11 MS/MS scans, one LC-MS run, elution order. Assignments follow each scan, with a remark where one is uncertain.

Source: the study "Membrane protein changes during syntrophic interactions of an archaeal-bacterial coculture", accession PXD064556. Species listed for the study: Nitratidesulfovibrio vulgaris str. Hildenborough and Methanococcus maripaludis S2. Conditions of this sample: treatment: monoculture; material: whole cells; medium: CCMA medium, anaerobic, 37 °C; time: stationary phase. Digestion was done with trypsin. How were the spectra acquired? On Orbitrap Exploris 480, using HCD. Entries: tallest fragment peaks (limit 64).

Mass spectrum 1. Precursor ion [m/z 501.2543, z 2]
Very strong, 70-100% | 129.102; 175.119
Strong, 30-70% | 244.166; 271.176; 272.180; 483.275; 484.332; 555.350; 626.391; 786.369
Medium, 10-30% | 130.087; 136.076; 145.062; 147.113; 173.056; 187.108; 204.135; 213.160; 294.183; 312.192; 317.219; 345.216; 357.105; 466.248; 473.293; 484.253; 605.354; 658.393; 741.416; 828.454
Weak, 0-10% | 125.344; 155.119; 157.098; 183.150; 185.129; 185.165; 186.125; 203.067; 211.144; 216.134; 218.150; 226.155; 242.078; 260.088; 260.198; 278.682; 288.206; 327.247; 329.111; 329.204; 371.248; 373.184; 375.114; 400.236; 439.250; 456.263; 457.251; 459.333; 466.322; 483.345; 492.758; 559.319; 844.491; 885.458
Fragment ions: y1 +K at 147.11; y2 +F at 294.18; y3 +Y at 457.25; y6 +AEE at 786.37; b2 +SK at 216.13; y1-H2O at 129.10; y1-NH3 at 130.09; imm(Y) at 136.08
Suggested sequence: SKAEEYFK - low
Observed mass: 1000.494 Da

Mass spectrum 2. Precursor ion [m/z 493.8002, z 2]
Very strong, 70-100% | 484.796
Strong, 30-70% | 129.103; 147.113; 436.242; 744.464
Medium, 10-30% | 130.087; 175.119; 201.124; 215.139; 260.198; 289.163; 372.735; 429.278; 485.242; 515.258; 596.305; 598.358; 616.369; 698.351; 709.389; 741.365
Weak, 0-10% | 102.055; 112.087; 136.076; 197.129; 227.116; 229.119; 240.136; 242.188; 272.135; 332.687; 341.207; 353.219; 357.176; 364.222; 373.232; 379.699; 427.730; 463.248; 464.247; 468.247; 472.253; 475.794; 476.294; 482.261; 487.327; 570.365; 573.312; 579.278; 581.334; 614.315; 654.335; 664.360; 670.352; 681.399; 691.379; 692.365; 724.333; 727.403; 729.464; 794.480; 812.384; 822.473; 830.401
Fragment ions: y1 +K at 147.11; y2 +L at 260.20; y4 +NI at 487.33; y5 +E at 616.37; y6 +K at 744.46; y6++ at 372.74; y7++ +I at 429.28; b5 at 614.32; b6 +I at 727.40; y1-H2O at 129.10; y1-NH3 at 130.09; y2-H2O at 242.19; y5-H2O at 598.36; y6-NH3++ at 364.22; b3-H2O at 353.22; b4-H2O at 482.26; b5-H2O at 596.31; b6-H2O at 709.39; b7-H2O at 822.47; a1 at 102.06; a2 at 215.14; p-H2O++ at 484.80; int. ENI at 357.18
Suggested sequence: EIKENILK - high
Precursor mass error: +5.1 ppm; Observed mass: 985.586 Da

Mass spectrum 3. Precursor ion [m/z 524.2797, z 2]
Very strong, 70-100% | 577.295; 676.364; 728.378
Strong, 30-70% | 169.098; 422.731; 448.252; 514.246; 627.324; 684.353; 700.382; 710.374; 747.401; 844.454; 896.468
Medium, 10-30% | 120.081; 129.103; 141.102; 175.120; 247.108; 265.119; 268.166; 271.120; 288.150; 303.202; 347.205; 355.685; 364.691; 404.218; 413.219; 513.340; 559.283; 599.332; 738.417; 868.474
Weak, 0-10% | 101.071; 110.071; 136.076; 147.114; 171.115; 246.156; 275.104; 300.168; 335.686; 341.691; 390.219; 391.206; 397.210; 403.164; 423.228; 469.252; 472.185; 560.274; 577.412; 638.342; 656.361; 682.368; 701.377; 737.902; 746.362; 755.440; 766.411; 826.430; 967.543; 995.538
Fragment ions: no assignments
Suggested sequence: not identified
Observed mass: 1046.545 Da

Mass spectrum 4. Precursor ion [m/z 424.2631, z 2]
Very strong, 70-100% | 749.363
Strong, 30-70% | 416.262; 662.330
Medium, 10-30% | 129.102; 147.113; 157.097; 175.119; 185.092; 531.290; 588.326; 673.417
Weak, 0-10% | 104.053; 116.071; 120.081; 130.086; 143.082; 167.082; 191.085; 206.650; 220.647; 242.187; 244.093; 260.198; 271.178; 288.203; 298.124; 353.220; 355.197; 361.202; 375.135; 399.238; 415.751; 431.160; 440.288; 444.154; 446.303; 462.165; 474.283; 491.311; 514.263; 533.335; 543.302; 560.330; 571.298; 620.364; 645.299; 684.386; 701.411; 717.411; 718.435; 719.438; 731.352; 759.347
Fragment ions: y1 +K at 147.11; y2 +L at 260.20; b3 +RGF at 361.20; b4 +L at 474.28; b5 +N at 588.33; b6 +L at 701.41; y1-H2O at 129.10; y1-NH3 at 130.09; y2-H2O at 242.19; b5-NH3 at 571.30; b6-NH3 at 684.39; a5 at 560.33; a6 at 673.42; p-NH3++ at 415.75; imm(F) at 120.08
Suggested sequence: RGFLNLK - low
Observed mass: 846.512 Da

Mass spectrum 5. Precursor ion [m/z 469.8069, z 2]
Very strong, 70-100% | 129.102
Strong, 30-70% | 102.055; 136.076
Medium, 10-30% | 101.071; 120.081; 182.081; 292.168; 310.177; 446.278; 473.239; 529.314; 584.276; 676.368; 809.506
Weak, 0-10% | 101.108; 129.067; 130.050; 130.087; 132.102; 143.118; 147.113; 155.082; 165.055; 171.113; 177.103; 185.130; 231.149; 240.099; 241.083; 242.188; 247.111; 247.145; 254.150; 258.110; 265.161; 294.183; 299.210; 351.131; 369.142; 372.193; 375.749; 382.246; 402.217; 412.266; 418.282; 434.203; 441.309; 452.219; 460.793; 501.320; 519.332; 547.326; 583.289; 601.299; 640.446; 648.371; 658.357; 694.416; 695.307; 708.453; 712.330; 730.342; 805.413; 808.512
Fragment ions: y6-H2O at 708.45; p-H2O++ at 460.79; imm(E) at 102.06
Suggested sequence: VLLEVLPR - low
Observed mass: 937.599 Da

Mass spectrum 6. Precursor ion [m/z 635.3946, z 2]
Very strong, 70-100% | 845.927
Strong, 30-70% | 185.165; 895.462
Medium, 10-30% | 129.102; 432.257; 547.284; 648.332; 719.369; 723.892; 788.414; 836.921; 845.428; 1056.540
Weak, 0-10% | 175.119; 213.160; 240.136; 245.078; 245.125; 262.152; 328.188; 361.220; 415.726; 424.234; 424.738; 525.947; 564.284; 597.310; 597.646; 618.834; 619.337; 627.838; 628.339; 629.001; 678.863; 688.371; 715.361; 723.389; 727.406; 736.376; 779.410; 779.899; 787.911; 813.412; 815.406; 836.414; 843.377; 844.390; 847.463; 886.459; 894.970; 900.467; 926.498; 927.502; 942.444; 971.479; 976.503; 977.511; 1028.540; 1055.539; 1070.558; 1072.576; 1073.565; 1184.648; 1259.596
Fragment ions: no assignments
Suggested sequence: unassigned
Observed mass: 1268.775 Da
Some peaks fit a peptide that may have been co-isolated: LVDEARELEKATDAVSR (3+, m/z 634.67): y1 at 175.12; b2 at 213.16; y2 at 262.15; b3 at 328.19; y3 at 361.22; y4 at 432.26; y5 at 547.28; y6 at 648.33; y7 at 719.37; b7 at 813.41; y8 at 847.46; b8 at 926.50; y9 at 976.50; b9 at 1055.54

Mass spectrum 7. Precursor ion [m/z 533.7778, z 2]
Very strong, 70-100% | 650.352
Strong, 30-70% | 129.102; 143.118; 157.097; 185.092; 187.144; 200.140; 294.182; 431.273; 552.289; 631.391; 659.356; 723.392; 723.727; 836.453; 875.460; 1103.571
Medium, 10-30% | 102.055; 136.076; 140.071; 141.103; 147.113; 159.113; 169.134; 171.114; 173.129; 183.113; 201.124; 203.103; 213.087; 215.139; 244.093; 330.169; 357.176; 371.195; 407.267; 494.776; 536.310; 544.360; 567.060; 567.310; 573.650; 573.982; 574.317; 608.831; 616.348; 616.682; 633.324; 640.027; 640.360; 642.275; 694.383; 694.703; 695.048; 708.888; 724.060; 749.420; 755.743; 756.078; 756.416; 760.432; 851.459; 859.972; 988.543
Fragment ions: y1 +K at 147.11; y2 +F at 294.18; y3 +L at 407.27; y4 +E at 536.31; y5 +N at 650.35; y6 +V at 749.42; y7 +S at 836.45; y1-H2O at 129.10; y5-NH3 at 633.32; b2-H2O at 213.09; b6-H2O at 642.28; a1 at 102.06; a2 at 203.10; int. NEL at 357.18
Suggested sequence: ETSVNELFK - high
Precursor mass error: +6.4 ppm; Observed mass: 1065.541 Da
Another precursor seems to contribute: SPVTIDIDESIGKAR (3+, m/z 534.29): b2 at 185.09; y4 at 431.27; y5 at 544.36; y6 at 631.39; y7 at 760.43; y8 at 875.46; y9 at 988.54; y10 at 1103.57

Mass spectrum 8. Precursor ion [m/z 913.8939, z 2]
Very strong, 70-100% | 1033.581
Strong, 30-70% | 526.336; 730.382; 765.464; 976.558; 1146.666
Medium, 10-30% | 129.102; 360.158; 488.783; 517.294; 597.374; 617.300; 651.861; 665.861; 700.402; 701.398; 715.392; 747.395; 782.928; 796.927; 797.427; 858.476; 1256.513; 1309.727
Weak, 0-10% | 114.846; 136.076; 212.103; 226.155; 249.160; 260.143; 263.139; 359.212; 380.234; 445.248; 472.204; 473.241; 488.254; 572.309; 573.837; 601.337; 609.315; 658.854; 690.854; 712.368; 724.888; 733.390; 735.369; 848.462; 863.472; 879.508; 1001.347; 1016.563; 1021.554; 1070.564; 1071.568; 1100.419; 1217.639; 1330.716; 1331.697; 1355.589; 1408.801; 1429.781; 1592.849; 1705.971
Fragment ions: no assignments
Suggested sequence: unidentified
Observed mass: 1825.773 Da
Some peaks fit a peptide that may have been co-isolated: KMVEEIKPDFIVYIGPNPAAPGPKK (3+, m/z 913.51): b2 at 260.14; b3 at 359.21; b4 at 488.25; y5 at 526.34; y6 at 597.37; b5 at 617.30; b6 at 730.38; y8 at 765.46; b7 at 858.48; y9 at 879.51; y10 at 976.56; y11 at 1033.58; y12 at 1146.67; y13 at 1309.73; b11 at 1330.72; y14 at 1408.80; b12 at 1429.78; b13 at 1592.85

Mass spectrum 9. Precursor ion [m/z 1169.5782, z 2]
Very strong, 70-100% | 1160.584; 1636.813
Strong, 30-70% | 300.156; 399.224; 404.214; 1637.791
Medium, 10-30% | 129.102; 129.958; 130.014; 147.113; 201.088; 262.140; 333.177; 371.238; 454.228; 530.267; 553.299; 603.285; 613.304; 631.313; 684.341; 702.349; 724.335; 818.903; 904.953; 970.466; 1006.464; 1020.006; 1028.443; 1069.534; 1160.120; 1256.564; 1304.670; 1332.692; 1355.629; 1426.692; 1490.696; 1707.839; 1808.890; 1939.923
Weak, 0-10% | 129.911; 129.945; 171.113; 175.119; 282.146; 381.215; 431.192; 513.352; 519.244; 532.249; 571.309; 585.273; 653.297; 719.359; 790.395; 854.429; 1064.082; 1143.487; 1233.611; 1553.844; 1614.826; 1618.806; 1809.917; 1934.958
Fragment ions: no assignments
Suggested sequence: no peptide assigned
Observed mass: 2337.142 Da

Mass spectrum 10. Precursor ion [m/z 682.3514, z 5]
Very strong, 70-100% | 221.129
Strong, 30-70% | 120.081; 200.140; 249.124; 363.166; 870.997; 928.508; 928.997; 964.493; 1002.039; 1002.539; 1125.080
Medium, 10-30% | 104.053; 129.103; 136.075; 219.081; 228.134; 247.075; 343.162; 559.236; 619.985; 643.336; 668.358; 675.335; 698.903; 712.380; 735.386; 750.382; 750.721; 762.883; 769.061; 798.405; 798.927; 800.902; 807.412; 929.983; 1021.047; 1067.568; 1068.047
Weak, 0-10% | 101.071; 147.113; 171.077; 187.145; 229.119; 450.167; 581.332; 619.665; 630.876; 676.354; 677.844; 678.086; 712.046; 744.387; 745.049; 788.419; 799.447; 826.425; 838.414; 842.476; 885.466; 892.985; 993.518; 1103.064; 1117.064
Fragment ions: no assignments
Suggested sequence: none found
Observed mass: 3406.721 Da

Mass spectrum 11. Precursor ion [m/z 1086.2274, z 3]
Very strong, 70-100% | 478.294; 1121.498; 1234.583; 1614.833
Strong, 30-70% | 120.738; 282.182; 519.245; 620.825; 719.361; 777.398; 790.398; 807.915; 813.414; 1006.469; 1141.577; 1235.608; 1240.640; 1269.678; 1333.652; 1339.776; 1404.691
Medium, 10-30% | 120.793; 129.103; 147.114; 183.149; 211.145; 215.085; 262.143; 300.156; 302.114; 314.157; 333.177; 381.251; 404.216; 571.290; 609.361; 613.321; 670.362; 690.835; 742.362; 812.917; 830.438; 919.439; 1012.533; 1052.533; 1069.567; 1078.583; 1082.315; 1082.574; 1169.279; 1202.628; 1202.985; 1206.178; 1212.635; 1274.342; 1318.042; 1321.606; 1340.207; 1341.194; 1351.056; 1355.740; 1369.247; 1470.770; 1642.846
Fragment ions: y1 +K at 147.11; y2 +D at 262.14; y3 +A at 333.18; y4 +A at 404.22; y5 +D at 519.25; y7 +SL at 719.36; y8 +A at 790.40; y9 +E at 919.44; y10 +S at 1006.47; y11 +D at 1121.50; y12 +L at 1234.58; y13 +V at 1333.65; y14 +A at 1404.69; y16 +PI at 1614.83; y16++ at 807.92; b3 +LAD at 300.16; b6 +IEA at 613.32; b7 +E at 742.36; b11 at 1141.58; b11++ at 571.29; b12 +V at 1240.64; b12++ at 620.83; b13++ +V at 670.36; b14 +M at 1470.77; b16 +TA at 1642.85; y1-H2O at 129.10; b10-H2O at 1052.53; b15-H2O++ at 777.40; b16-H2O++ at 812.92; int. PI-CO at 183.15; int. PI at 211.15; int. API at 282.18; int. PIAV at 381.25; int. PIAVLD at 609.36
Suggested sequence: LADIEAEAKEAVVMTAPIAVLDSEASLDAADK - high
Precursor mass error: +5.3 ppm; Observed mass: 3255.660 Da